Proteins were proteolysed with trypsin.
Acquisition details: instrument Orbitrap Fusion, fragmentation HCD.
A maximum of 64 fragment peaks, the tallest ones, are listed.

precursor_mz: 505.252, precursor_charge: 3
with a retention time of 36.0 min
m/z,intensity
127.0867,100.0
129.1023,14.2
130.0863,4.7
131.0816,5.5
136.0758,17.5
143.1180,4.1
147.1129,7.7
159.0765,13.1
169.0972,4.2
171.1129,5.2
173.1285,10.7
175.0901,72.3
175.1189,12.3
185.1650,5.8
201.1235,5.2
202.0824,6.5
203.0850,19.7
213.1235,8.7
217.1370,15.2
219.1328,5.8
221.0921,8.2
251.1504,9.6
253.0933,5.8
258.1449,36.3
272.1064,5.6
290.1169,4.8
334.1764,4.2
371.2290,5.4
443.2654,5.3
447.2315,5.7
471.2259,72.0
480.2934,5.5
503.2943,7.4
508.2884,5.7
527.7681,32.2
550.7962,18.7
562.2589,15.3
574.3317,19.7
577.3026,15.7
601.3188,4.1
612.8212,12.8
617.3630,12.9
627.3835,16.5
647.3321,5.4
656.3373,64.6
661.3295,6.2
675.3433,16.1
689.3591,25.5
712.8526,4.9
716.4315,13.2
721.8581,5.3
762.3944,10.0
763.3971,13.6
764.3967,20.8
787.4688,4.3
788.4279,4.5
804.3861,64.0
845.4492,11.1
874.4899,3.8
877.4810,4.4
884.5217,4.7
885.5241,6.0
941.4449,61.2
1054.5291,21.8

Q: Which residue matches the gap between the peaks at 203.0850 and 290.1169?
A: The spacing comes out at 87.0319. That corresponds to serine (S), residue mass 87.0320.

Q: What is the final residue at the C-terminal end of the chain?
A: Arginine (R)

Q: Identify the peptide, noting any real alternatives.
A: {"AMSAVLHDDASQIR": "99%"}

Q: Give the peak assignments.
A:
* 175.1189 = y1
* 503.2943 = y4
* 574.3317 = y5
* 689.3591 = y6
* 804.3861 = y7
* 941.4449 = y8
* 471.2259 = y8(2+)
* 1054.5291 = y9
* 527.7681 = y9(2+)
* 577.3026 = y10(2+)
* 612.8212 = y11(2+)
* 656.3373 = y12(2+)
* 721.8581 = y13(2+)
* 203.0850 = b2
* 290.1169 = b3
* 647.3321 = y12-H2O(2+)
* 712.8526 = y13-H2O(2+)
* 272.1064 = b3-H2O
* 175.0901 = a2
* 131.0816 = internal-SA-CO
* 143.1180 = internal-AV-CO
* 159.0765 = internal-SA
* 171.1129 = internal-AV
* 251.1504 = internal-LH
* 253.0933 = internal-HD
* 258.1449 = internal-SAV
* 371.2290 = internal-SAVL

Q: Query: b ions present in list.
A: b2 and b3.

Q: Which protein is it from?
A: Aminotransferase (SMUL_2665, A0AA86ANF0, Sulfurospirillum multivorans), residues 286 to 299.

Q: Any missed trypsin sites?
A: None were missed.